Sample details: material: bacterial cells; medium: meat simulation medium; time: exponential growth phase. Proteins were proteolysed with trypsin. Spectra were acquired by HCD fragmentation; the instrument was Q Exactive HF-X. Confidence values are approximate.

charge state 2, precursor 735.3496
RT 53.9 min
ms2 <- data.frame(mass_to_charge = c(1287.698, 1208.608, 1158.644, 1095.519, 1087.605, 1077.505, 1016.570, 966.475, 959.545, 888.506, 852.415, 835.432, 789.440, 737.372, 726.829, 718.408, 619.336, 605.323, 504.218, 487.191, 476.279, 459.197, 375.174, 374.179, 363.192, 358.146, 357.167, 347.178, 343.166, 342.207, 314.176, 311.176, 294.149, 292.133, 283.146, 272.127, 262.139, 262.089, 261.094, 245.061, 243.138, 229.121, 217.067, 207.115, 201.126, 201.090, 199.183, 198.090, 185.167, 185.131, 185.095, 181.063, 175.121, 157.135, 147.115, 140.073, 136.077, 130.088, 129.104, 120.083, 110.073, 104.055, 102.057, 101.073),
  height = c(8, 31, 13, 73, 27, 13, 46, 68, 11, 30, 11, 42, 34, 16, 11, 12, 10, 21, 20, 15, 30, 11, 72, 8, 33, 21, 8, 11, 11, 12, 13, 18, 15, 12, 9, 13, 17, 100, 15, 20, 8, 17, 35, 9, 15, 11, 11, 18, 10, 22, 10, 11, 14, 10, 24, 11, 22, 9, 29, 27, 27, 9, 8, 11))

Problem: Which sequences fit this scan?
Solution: M[+15.9949]NLEMVMELTDK [high, 99%]

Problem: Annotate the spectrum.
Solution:
- b2, 262.089
- y9, 1095.519
- b3, 375.174
- y8, 966.475
- y7, 835.432
- y3, 363.192
- y10, 1208.608
- y4, 476.279
- y1-H2O, 129.104
- y1, 147.115
- b3-NH3, 358.146
- y5, 605.323
- b2-NH3, 245.061
- b4, 504.218
- b2-CH4SO, 198.090
- b3-CH4SO, 311.176
- internal EM, 261.094
- b4-NH3, 487.191
- y9-H2O, 1077.505
- a3, 347.178
- p-NH3²⁺, 726.829
- y1-NH3, 130.088
- imm M, 104.055
- internal LEM, 374.179
- b3-H2O, 357.167
- internal LE, 243.138
- imm E, 102.057

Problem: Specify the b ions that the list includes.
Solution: b2, b3 and b4.

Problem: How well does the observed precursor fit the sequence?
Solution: That is an error of +16.0 ppm, since the calculated m/z is 735.3379.